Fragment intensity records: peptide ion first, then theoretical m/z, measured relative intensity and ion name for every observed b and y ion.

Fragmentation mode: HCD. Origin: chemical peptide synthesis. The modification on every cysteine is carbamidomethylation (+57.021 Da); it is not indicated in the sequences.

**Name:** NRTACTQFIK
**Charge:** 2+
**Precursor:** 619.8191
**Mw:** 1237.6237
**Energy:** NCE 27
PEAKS
(147.113,694) = y1
(260.197,422) = y2
(271.151,75) = b2
(352.661,50) = b6++
(407.265,214) = y3
(416.690,328) = b7++
(443.236,58) = b4
(490.224,519) = b8++
(546.766,61) = b9++
(603.267,144) = b5
(636.372,30) = y5
(704.314,91) = b6
(796.402,36) = y6
(832.373,730) = b7
(867.439,34) = y7
(968.487,127) = y8
(979.441,999) = b8
(1092.526,609) = b9

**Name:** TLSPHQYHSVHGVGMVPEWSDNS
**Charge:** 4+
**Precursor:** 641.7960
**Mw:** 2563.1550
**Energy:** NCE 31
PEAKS
(106.050,53) = y1
(215.139,245) = b2
(220.093,140) = y2
(302.171,58) = b3
(335.120,24) = y3
(351.170,24) = b9+++
(422.152,30) = y4
(500.916,164) = b14+++
(536.283,48) = b5
(544.596,31) = b15+++
(577.619,20) = b16+++
(608.231,29) = y5
(644.315,252) = b11++
(664.341,48) = b6
(672.826,198) = b12++
(722.360,207) = b13++
(750.871,999) = b14++
(816.391,839) = b15++
(827.405,31) = b7
(834.326,113) = y7
(865.925,782) = b16++
(964.464,24) = b8
(978.973,265) = b18++
(1051.496,35) = b9
(1150.564,60) = b10
(1287.623,53) = b11

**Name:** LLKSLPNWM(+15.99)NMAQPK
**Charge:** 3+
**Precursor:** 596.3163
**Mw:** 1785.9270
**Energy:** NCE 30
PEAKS
(147.113,155) = y1
(227.175,183) = b2
(244.166,999) = y2
(326.723,22) = b6++
(355.270,27) = b3
(372.224,98) = y3
(383.745,24) = b7++
(418.194,27) = y7++
(442.302,91) = b4
(443.261,269) = y4
(476.784,59) = b8++
(511.233,163) = y8++
(550.302,32) = b9++
(555.386,306) = b5
(574.302,170) = y5
(607.324,27) = b10++
(616.781,324) = y10++
(672.844,104) = b11++
(673.323,83) = y11++
(688.345,633) = y6
(766.482,396) = b7
(772.392,235) = b13++
(780.887,180) = y13++
(835.380,371) = y7
(837.429,132) = y14++
(952.561,91) = b8
(1021.459,95) = y8
(1135.502,21) = y9
(1232.555,27) = y10